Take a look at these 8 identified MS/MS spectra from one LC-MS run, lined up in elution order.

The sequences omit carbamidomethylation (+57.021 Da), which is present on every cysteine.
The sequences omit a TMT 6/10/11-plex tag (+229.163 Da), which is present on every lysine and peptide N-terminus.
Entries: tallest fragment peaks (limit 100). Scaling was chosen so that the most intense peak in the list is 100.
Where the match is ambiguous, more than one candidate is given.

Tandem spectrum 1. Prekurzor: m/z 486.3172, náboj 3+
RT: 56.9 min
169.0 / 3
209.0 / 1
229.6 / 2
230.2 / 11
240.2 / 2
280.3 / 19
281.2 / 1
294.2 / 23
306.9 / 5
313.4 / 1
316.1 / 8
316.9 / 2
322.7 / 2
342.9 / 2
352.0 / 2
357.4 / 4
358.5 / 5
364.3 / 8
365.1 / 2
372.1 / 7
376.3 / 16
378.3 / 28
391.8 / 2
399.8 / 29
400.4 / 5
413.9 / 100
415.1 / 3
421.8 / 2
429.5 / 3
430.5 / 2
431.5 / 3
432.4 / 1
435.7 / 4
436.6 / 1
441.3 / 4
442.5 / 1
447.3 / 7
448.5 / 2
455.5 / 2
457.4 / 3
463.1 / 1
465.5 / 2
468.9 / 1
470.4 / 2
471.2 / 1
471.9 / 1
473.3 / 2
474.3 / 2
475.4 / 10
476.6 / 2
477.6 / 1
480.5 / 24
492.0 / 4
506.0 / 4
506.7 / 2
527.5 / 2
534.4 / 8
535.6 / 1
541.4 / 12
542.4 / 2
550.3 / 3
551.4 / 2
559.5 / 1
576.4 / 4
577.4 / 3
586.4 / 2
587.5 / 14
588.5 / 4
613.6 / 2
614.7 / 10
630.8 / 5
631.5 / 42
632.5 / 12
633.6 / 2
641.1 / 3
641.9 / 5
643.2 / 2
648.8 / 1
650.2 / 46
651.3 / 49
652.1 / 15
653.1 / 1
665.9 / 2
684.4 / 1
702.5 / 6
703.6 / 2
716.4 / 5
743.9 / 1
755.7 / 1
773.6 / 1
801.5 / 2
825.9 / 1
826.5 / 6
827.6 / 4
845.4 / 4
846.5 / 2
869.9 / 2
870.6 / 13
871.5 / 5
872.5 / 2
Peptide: KPAAPSAK (confident)
Organism: Sparus aurata; Order not shown by the fragments: P2-A3
Peaks accounted for:
* 294.2 = b1++
* 316.1 = y4++
* 352.0 = y5++
* 376.3 = y1+
* 378.3 = b3++ or y6-H2O++
* 413.9 = b4++
* 447.3 = y2+
* 448.5 = y2+ M+1
* 480.5 = parent-H2O+++
* 506.0 = b6++
* 534.4 = y3+
* 535.6 = y3+ M+1
* 541.4 = b7++
* 587.5 = b1+
* 588.5 = b1+ M+1
* 631.5 = y4+
* 632.5 = y4+ M+1
* 702.5 = y5+
* 703.6 = y5+ M+1
* 870.6 = y7+
* 871.5 = y7+ M+1

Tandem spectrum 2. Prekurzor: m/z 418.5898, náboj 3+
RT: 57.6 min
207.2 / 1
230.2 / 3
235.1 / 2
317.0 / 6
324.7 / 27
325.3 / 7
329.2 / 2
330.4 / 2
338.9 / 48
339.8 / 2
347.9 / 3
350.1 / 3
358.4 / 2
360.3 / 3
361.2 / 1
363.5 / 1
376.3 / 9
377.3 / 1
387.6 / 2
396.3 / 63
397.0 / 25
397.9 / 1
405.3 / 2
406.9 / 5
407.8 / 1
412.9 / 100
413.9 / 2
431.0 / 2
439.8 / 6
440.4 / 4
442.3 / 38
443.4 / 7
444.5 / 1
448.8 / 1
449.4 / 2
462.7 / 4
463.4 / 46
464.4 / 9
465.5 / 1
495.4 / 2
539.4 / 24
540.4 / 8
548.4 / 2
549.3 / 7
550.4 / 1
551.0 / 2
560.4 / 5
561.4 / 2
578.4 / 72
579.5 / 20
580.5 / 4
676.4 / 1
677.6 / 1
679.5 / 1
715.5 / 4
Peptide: VLPHDSK (confident)
Organism: Sparus aurata; Order not shown by the fragments: V1-L2
Peaks accounted for:
* 338.9 = b4++
* 376.3 = y1+
* 377.3 = y1+ M+1
* 396.3 = b5++
* 406.9 = y5++
* 412.9 = parent-H2O+++
* 439.8 = b6++
* 442.3 = b2+
* 443.4 = b2+ M+1
* 463.4 = y2+
* 464.4 = y2+ M+1
* 539.4 = b3+
* 540.4 = b3+ M+1
* 560.4 = y3-H2O+
* 561.4 = y3-H2O+ M+1
* 578.4 = y3+
* 579.5 = y3+ M+1
* 715.5 = y4+

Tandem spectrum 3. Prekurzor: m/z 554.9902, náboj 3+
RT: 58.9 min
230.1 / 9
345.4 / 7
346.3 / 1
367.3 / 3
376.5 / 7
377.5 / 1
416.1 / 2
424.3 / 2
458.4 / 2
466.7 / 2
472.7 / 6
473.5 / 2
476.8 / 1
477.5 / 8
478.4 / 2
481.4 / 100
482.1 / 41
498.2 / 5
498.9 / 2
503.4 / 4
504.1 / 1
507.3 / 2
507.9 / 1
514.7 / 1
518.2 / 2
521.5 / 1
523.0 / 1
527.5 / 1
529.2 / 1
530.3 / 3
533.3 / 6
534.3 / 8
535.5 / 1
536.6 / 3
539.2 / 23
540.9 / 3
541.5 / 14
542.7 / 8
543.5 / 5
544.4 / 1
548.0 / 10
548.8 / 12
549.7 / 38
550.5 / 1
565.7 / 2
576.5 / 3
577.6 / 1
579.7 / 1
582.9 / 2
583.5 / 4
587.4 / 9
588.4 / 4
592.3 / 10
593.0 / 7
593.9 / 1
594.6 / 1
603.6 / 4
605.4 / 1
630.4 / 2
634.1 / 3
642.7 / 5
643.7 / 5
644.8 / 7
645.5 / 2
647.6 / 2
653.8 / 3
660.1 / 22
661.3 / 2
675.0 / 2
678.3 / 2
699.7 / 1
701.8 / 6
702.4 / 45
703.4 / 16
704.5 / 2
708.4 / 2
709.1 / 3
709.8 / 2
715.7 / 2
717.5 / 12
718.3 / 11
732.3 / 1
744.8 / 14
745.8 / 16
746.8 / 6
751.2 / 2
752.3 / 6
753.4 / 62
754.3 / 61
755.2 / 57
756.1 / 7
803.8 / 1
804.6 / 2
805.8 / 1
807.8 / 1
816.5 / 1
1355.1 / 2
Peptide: DIEDNNKK (confident)
Organism: Sparus aurata; Order not shown by the fragments: none
Peaks accounted for:
* 345.4 = b1+
* 367.3 = y2++
* 376.5 = y1+
* 377.5 = y1+ M+1
* 458.4 = b2+
* 481.4 = y4++
* 539.2 = y5++
* 587.4 = b3+
* 588.4 = b3+ M+1
* 603.6 = y6++
* 660.1 = y7++
* 702.4 = b4+
* 703.4 = b4+ M+1

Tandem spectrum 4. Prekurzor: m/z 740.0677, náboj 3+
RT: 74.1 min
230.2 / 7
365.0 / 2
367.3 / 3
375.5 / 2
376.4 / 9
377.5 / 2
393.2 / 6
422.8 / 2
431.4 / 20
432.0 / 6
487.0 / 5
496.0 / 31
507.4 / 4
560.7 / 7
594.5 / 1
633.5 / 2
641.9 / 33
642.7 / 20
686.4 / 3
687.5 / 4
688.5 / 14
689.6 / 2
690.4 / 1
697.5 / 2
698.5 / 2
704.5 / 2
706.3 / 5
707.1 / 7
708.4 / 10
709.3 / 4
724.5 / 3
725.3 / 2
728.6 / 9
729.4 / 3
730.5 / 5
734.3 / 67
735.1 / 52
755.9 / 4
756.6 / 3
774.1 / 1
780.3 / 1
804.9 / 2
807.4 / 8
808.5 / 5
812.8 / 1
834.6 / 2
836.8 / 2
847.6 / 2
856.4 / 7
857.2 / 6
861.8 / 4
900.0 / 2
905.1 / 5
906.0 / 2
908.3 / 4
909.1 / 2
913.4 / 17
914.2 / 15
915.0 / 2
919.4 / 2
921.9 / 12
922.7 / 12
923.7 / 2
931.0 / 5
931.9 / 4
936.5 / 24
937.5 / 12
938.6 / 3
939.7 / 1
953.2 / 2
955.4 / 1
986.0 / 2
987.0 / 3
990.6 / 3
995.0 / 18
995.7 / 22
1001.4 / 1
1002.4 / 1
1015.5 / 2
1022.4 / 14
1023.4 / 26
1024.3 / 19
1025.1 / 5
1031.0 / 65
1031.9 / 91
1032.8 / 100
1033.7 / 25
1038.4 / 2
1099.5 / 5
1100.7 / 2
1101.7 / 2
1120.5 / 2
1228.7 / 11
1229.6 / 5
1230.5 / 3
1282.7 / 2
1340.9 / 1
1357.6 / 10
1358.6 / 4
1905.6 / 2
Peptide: YNSNVEYEEQKK (confident)
Order not shown by the fragments: S3-N4
Peaks accounted for:
* 367.3 = y2++
* 376.4 = y1+
* 377.5 = y1+ M+1
* 393.2 = b1+
* 431.4 = y3++
* 496.0 = y4++
* 507.4 = b2+
* 641.9 = y6++
* 708.4 = b4+
* 709.3 = b4+ M+1
* 734.3 = parent-H2O+++
* 755.9 = y8++
* 807.4 = b5+
* 808.5 = b5+ M+1
* 856.4 = y10++
* 861.8 = y3+
* 921.9 = b11++
* 936.5 = b6+
* 937.5 = b6+ M+1
* 990.6 = y4+
* 1099.5 = b7+
* 1228.7 = b8+
* 1229.6 = b8+ M+1
* 1357.6 = b9+
* 1358.6 = b9+ M+1

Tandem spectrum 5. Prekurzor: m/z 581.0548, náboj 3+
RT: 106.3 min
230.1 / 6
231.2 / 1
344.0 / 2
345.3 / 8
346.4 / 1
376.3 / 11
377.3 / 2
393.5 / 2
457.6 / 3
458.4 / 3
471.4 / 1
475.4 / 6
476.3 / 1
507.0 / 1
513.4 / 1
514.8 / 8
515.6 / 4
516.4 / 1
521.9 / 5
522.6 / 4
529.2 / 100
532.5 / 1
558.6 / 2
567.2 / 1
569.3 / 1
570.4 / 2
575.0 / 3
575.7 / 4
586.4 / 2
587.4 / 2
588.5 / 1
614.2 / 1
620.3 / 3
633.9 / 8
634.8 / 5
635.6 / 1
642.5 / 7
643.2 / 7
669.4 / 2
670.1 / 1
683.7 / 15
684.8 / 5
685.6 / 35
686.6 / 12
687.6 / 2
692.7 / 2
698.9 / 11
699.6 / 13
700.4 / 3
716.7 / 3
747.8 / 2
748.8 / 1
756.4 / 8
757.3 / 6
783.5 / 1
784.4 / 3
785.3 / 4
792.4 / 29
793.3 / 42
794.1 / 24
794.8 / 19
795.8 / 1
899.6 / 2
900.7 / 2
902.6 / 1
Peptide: DLGALKPLVK (confident)
Organism: Sparus aurata; Order not shown by the fragments: G3-A4, P7-L8
Peaks accounted for:
* 345.3 = b1+
* 376.3 = y1+
* 377.3 = y1+ M+1
* 475.4 = y2+
* 476.3 = y2+ M+1
* 521.9 = y5++
* 529.2 = b6++
* 586.4 = b4+
* 642.5 = y8++
* 683.7 = b9++
* 685.6 = y4+
* 686.6 = y4+ M+1
* 698.9 = y9++

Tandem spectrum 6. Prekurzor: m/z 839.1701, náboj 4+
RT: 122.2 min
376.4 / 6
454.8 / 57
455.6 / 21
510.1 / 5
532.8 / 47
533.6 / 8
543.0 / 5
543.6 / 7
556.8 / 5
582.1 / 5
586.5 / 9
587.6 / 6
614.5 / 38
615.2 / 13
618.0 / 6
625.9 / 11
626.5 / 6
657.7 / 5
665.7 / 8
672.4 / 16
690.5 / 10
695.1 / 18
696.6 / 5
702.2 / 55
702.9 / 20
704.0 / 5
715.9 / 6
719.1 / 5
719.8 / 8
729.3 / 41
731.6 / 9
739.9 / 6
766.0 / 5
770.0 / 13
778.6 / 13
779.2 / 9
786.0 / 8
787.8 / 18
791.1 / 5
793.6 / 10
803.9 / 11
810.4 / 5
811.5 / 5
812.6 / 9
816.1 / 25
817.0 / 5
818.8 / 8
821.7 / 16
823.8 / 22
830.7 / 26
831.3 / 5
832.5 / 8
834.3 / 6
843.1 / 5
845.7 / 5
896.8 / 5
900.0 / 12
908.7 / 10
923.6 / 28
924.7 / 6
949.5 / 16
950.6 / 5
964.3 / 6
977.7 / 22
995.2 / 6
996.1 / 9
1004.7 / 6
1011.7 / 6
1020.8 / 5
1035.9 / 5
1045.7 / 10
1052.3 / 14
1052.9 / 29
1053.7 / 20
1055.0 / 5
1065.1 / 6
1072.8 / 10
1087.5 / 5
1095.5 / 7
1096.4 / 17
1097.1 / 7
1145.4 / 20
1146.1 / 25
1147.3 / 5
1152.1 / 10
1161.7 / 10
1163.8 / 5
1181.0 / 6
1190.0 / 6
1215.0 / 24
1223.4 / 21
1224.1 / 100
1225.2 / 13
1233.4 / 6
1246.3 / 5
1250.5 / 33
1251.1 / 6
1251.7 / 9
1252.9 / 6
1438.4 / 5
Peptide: SLLFTGEGESPCCMVDNYRPPQPLK (confident)
Organism: Sparus aurata; Order not shown by the fragments: S1-F4, T5-E7, G8-E9, P11-M14, D16-N17, P20-Q22, P23-L24
Peaks accounted for:
* 376.4 = y1+
* 454.8 = y6++
* 532.8 = y7++
* 586.5 = y3+
* 614.5 = y8++
* 672.4 = b4-H2O+
* 690.5 = b4+
* 702.2 = y15+++
* 729.3 = y10++
* 778.6 = y11++
* 900.0 = b14++
* 908.7 = y6+
* 949.5 = b15++ or a7+
* 977.7 = b7+
* 1052.9 = y15++
* 1096.4 = y16++
* 1163.8 = b9+
* 1250.5 = b10+

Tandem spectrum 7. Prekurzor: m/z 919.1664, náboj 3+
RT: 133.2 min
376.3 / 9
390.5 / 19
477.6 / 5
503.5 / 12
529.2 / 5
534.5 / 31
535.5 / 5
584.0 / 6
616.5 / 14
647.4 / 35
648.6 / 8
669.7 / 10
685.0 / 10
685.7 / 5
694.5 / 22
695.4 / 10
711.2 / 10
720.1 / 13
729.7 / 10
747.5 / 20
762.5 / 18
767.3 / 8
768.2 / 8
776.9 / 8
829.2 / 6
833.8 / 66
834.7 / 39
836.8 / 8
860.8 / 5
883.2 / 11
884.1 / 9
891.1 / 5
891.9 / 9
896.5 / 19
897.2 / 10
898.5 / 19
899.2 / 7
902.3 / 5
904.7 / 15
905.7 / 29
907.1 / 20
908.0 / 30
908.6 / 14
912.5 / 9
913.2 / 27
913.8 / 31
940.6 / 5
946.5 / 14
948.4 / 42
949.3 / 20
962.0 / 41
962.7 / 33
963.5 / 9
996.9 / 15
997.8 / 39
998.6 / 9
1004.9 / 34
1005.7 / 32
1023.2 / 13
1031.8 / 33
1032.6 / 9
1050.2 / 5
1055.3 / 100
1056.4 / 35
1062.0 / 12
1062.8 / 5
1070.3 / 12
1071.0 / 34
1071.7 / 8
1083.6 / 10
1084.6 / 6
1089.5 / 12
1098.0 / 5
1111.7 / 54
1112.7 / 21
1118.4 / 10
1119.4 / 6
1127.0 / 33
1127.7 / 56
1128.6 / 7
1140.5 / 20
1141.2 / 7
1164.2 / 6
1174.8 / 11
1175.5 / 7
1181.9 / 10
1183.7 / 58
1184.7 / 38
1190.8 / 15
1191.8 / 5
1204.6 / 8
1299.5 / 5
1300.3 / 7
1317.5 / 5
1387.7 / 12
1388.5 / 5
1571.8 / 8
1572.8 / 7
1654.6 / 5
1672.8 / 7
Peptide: AQTEGINISEDALTHLADIGTK (confident)
Organism: Sparus aurata; Order not shown by the fragments: A1-Q2, T3-N7, I8-D11
Peaks accounted for:
* 376.3 = y1+
* 534.5 = y3+
* 535.5 = y3+ M+1
* 647.4 = y4+
* 648.6 = y4+ M+1
* 685.0 = y11++
* 694.5 = b11++
* 729.7 = b12++
* 762.5 = y5+
* 833.8 = y6+
* 834.7 = y6+ M+1
* 836.8 = b14++
* 896.5 = b15-H2O++
* 905.7 = b15++
* 907.1 = y15++
* 913.2 = parent-H2O+++
* 946.5 = y7+
* 962.0 = b16++
* 997.8 = b17++
* 1055.3 = b18++
* 1083.6 = y8+
* 1084.6 = y8+ M+1
* 1111.7 = b19++
* 1140.5 = b20++
* 1164.2 = y20++
* 1190.8 = b21++
* 1387.7 = b11+
* 1388.5 = b11+ M+1
* 1571.8 = b13+
* 1572.8 = b13+ M+1
* 1672.8 = b14+

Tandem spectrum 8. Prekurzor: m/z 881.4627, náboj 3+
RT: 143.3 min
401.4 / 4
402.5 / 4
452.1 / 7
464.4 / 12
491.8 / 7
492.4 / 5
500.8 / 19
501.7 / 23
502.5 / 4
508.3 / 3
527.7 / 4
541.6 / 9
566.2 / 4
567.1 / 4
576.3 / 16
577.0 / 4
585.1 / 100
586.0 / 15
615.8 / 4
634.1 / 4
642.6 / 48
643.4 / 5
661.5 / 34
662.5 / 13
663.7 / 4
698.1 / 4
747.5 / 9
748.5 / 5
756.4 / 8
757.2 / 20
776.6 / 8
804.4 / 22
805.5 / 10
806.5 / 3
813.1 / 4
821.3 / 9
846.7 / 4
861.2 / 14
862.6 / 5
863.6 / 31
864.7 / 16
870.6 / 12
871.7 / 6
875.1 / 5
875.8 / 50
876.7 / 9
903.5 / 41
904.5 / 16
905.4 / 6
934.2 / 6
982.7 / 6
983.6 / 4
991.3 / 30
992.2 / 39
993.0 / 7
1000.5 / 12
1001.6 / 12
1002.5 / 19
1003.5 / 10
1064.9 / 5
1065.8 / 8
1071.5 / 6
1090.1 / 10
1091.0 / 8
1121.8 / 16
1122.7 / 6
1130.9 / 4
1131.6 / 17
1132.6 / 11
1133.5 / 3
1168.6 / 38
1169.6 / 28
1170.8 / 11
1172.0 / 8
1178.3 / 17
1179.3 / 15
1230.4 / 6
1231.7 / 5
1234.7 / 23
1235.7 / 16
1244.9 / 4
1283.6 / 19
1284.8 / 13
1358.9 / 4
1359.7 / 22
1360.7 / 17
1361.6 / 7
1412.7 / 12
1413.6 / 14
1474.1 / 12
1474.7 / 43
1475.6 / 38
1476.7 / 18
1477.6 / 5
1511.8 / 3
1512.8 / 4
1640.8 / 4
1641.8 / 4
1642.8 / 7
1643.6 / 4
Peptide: AYPWGVVEVEDPAHSDFLLLR (confident)
Organism: Sparus aurata; Order not shown by the fragments: A1-Y2, P3-G5, S15-D16
Peaks accounted for:
* 401.4 = y3+
* 464.4 = b2+
* 500.8 = y8++
* 585.1 = y10++
* 642.6 = y11++
* 661.5 = y5+
* 662.5 = y5+ M+1
* 747.5 = b4+ or y13-H2O++
* 756.4 = y13++
* 804.4 = b5+
* 805.5 = b5+ M+1
* 821.3 = y14++
* 863.6 = y7+
* 864.7 = y7+ M+1
* 870.6 = y15++
* 875.8 = parent-H2O+++
* 903.5 = b6+
* 904.5 = b6+ M+1
* 991.3 = b16++
* 1000.5 = y8+
* 1002.5 = b7+
* 1003.5 = b7+ M+1
* 1064.9 = b17++
* 1071.5 = y9+
* 1090.1 = y19++
* 1121.8 = b18++
* 1131.6 = b8+
* 1132.6 = b8+ M+1
* 1168.6 = y10+
* 1169.6 = y10+ M+1
* 1178.3 = b19++
* 1234.7 = b20++
* 1283.6 = y11+
* 1284.8 = y11+ M+1
* 1359.7 = b10+
* 1360.7 = b10+ M+1
* 1412.7 = y12+
* 1474.7 = b11+
* 1475.6 = b11+ M+1
* 1511.8 = y13+
* 1512.8 = y13+ M+1
* 1640.8 = y14+
* 1641.8 = y14+ M+1
* 1642.8 = b13+
* 1643.6 = b13+ M+1

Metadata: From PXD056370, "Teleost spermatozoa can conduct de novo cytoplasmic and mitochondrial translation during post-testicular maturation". Organism: Sparus aurata. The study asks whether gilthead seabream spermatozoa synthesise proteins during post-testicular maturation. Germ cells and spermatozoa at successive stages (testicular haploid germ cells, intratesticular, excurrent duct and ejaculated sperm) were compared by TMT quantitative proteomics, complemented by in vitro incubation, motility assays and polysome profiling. Peptides were generated by digestion with trypsin. Note that fragmentation was by CID. Expect fragment mass errors of up to 0.5 m/z.